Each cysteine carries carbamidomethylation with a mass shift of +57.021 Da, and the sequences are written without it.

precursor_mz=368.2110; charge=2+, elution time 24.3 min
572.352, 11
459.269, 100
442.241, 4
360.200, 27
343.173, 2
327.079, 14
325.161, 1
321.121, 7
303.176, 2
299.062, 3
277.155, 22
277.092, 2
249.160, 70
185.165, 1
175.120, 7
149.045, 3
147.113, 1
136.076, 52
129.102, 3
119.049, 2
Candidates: {"YLVGQR": "95%"}
Modified residues: none; Elemental formula: C33H54N10O9; Calculated mass: 734.4075 Da; Precursor mass error: -0.1 ppm; Matched intensity: 89%; Cleavages seen: 5 of 5; Precursor neutral mass: 734.407 Da
Matched peaks: 459.269 y4, 249.160 a2, 136.076 immonium Y, 360.200 y3, 277.155 b2, 572.352 y5, 175.120 y1, 442.241 y4-NH3, 303.176 y2, 343.173 y3-NH3

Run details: Species of origin: Homo sapiens. Enzyme: trypsin. The experiment used HCD for fragmentation.